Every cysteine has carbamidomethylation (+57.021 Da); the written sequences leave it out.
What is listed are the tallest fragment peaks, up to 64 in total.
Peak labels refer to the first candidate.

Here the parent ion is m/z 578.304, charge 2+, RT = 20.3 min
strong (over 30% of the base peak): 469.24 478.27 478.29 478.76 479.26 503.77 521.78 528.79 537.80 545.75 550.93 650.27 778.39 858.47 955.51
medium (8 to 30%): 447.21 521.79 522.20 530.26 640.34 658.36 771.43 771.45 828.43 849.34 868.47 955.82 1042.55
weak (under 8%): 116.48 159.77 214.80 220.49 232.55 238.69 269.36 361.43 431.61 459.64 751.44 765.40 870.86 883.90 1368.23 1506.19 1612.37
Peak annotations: 478.27 y8++; 521.78 y9++; 640.34 y5-H2O; 658.36 y5; 765.40 b7-H2O; 771.43 y6; 858.47 y7; 955.51 y8; 1042.55 y9
Likeliest peptide: (+42.01)-ASPSLERPEK (confidence 0.99)
Mods: acetylation on the N-terminus
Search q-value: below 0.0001
Organism: Homo sapiens
Residues whose order the peaks leave open: E6-K10

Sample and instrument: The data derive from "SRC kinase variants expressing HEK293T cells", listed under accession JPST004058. The sample analysed here came from Homo sapiens. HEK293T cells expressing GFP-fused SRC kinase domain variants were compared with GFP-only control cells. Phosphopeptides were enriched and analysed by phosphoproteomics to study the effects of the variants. Sample conditions: strain: HEK293T; material: cell lysate; extract: TiO2 phosphopeptide enrichment. The digest was prepared with trypsin.